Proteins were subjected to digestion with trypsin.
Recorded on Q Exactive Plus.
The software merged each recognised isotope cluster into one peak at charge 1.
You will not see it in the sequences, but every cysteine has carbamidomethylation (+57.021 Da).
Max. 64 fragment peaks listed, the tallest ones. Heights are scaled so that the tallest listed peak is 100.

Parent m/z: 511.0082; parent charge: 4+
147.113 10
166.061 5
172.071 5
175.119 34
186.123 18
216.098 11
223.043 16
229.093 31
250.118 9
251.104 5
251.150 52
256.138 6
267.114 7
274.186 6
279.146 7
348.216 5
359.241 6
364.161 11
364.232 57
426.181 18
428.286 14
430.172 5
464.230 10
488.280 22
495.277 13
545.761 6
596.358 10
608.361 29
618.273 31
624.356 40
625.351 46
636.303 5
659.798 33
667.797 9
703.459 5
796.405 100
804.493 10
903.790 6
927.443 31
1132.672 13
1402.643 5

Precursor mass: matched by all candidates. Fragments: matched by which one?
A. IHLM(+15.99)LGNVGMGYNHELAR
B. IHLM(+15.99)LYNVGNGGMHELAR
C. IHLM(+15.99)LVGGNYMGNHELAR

Answer: C

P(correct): 0.98
Assignments:
m/z 796.405: y7
m/z 364.232: b3
m/z 251.150: b2
m/z 625.351: y5
m/z 624.356: b5
m/z 175.119: y1
m/z 659.798: y12 2+
m/z 229.093: int GGN
m/z 927.443: y8
m/z 488.280: y4
m/z 596.358: a5
m/z 464.230: y8 2+
m/z 545.761: y9 2+
m/z 256.138: b4 2+
m/z 359.241: y3
m/z 172.071: int GN